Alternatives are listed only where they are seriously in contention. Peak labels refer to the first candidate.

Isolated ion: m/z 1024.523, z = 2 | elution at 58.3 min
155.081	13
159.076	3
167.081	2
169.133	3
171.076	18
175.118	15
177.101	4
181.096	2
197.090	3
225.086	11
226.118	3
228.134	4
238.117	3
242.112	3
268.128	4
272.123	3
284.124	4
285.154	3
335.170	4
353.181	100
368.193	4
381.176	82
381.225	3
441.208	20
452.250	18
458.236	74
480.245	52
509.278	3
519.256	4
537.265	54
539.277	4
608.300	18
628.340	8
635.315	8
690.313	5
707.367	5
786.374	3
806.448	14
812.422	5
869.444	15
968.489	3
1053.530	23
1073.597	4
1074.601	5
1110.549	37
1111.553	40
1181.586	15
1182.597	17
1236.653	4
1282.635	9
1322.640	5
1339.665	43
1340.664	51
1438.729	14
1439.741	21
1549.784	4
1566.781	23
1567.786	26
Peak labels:
mz,ion
175.118,y1 +R
458.236,y4 +PGE
628.340,y6 +GL
812.422,y8 +PS
869.444,y9 +G
1053.530,y11 +PS
1110.549,y12 +G
1181.586,y13 +A
1282.635,y14 +T
1339.665,y15 +G
1438.729,y16 +V
1566.781,y18 +GA
284.124,b3 +EPG
539.277,b6 +VVG
441.208,y4-17
1322.640,y15-17
226.118,int(AGP)
228.134,int(VGA)
242.112,int(GPS)
285.154,int(GAVG)
452.250,int(PSGLP)
1111.553,y12+i
1182.597,y13+i
1340.664,y15+i
1439.741,y16+i
1567.786,y18+i
Matches:
- EPGVVGAVGTAGPSGPSGLPGER (confidence 0.99)
Modified residues: none; Matched intensity: 53%; Bond coverage: 14 of 22; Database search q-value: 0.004; From protein: Collagen alpha-2(I) chain (COL1A2, P08123); Position in protein: 623-645; Taxon: Homo sapiens; Measured neutral mass: 2047.031 Da; Specificity: one end was not made by the enzyme

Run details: The biological material was derived from Homo sapiens. Recorded for this sample: material: skin, inner arm (sun-protected); extract: insoluble ECM fraction (CNBr digest). Digested with trypsin. MS/MS acquired on LTQ Orbitrap Velos.